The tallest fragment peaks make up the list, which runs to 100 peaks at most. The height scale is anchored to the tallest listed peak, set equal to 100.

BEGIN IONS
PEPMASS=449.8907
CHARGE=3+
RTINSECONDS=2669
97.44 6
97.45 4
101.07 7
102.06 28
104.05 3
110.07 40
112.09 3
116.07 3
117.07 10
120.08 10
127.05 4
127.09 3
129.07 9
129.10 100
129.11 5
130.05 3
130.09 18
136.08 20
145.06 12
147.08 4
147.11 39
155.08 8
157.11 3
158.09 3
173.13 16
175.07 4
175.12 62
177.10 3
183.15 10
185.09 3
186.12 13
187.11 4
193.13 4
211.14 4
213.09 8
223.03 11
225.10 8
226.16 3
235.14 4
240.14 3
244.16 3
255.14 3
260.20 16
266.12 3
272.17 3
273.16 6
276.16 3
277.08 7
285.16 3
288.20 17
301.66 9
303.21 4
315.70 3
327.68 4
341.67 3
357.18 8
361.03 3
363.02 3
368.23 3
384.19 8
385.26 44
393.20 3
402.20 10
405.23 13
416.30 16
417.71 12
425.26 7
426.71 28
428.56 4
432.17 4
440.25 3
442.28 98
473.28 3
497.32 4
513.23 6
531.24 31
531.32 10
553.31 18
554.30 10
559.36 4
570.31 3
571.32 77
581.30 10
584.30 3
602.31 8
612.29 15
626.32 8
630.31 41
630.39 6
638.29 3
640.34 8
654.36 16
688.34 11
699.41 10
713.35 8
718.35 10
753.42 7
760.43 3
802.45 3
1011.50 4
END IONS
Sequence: SGKEEVM[Oxidation]EGPLR, 0.99
PTMs: oxidation on M7 | Molecular formula: C55H94N16O21S | Cleavages seen: 10 of 11 | Protein: Intercellular adhesion molecule 5 (Icam5, Q60625) | Location: 529-540 | Organism: Mus musculus | Neutral mass: 1346.650 Da | Order not fixed by the main ion series: S1-G2
Peak assignments: 175.12 [y1], 288.20 [y2], 385.26 [y3], 193.13 [y3++], 442.28 [y4], 571.32 [y5], 718.35 [y6], 602.31 [y10++], 145.06 [b2], 273.16 [b3], 402.20 [b4], 531.24 [b5], 630.31 [b6], 157.11 [y1-H2O], 158.09 [y1-NH3], 368.23 [y3-NH3], 425.26 [y4-NH3], 553.31 [y5-H2O], 654.36 [y6-CH4SO], 753.42 [y7-CH4SO], 570.31 [y10-CH4SO++], 127.05 [b2-H2O], 255.14 [b3-H2O], 384.19 [b4-H2O], 513.23 [b5-H2O], 612.29 [b6-H2O], 713.35 [b7-CH4SO], 117.07 [a2], 428.56 [prec-CH4SO+++], 127.09 [internal GP-CO], 155.08 [internal GP], 183.15 [internal PL-CO], 186.12 [internal GK], 211.14 [internal PL], 277.08 [internal M[Oxidation]E], 102.06 [imm E], 104.05 [imm M], 112.09 [imm R-NH3], 129.11 [imm R]

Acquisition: The sample was sourced from Mus musculus. Sample details: material: whole brain lysate immunoprecipitate; treatment: control IgG IP; extract: gel plug in-gel tryptic digest. Digestion: trypsin. Acquired on Q Exactive Plus with HCD.